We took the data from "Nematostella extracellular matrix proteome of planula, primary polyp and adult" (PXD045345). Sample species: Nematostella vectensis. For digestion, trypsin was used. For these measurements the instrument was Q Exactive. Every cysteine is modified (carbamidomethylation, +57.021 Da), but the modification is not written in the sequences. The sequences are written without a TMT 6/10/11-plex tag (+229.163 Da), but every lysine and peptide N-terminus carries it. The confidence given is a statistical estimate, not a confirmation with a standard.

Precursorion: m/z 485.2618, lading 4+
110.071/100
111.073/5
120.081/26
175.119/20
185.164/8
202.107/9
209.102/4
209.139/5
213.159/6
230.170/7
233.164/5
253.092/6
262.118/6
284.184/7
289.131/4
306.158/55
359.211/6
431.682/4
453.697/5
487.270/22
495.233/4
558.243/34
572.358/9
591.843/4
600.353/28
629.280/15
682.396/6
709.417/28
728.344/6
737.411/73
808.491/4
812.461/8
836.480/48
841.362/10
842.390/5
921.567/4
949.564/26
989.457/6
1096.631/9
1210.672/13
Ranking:
  EQLHVIFNVAHDMR (99%)
Modifications: only the fixed ones
Theoretical neutral mass: 1937.0144 Da
Mass error: +1.9 ppm
Intensity explained: 89%
Cleavages seen: 12 of 13
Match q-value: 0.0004
Protein match: Multifunctional protein CAD (NEMVEDRAFT_v1g189113, A7SF31)
Organism: Nematostella vectensis
Stretches of unproven order: H11-D12
Labelled peaks: immonium H 110.071; immonium F 120.081; y1 175.119; int(VI-CO) 185.164; int(AH) 209.102; int(VI) 213.159; tag ion 230.170; int(HD) 253.092; int(FN) 262.118; y2-NH3 289.131; y2 306.158; b1 359.211; b2 487.270; y8^2+ 495.233; y4 558.243; a3 572.358; b3 600.353; y5 629.280; a4 709.417; y6 728.344; b4 737.411; b5 836.480; y7 842.390; a6 921.567; b6 949.564; y8 989.457; b7 1096.631; b8 1210.672